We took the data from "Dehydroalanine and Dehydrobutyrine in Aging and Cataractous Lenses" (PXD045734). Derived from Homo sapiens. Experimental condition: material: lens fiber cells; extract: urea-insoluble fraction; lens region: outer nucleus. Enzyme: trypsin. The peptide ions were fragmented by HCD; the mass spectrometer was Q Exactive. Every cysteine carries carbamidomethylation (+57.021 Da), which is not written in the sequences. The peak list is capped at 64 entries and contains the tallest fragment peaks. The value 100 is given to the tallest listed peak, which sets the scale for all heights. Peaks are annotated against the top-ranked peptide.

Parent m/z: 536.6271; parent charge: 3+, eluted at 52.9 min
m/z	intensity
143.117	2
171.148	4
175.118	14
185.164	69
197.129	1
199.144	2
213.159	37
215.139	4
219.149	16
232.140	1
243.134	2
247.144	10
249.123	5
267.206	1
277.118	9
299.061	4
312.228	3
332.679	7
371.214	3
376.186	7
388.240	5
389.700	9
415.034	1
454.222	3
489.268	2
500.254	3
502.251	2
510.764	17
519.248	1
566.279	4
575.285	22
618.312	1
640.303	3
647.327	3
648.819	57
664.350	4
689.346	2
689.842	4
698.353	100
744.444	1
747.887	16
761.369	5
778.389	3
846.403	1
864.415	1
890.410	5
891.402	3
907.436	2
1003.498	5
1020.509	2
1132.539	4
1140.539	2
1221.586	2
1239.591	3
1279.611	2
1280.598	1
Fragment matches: 171.148: int(VV-CO), 175.118: y1, 185.164: a2, 199.144: int(VV), 213.159: b2, 215.139: int(EL-CO), 219.149: int(VF-CO), 243.134: int(EL), 247.144: int(VF), 249.123: int(FE-CO), 277.118: int(FE), 312.228: b3, 332.679: y5^2+, 371.214: y3-NH3, 376.186: int(VFE), 388.240: y3, 389.700: y6^2+, 454.222: y7^2+, 489.268: int(VFEL), 500.254: y4-NH3, 502.251: y8-NH3^2+, 510.764: y8^2+, 566.279: y9-H2O^2+, 575.285: y9^2+, 640.303: y10-NH3^2+, 647.327: y5-NH3, 648.819: y10^2+, 664.350: y5, 689.346: y11-H2O^2+, 689.842: y11-NH3^2+, 698.353: y11^2+, 747.887: y12^2+, 761.369: y6-NH3, 778.389: y6, 890.410: y7-NH3, 907.436: y7, 1003.498: y8-NH3, 1132.539: y9-NH3, 1279.611: y10-NH3
Candidates, best first:
* LVVFELENFQ[Deamidated]GRR | secure
Modified residues: deamidation on Q10; Formula: C73H114N20O21; Monoisotopic mass: 1606.8467 Da; Intensity explained: 94%; Cleavages seen: 10 of 12; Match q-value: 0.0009; Neutral mass: 1606.859 Da; Order taken from the database: F9-Q10, G11-R12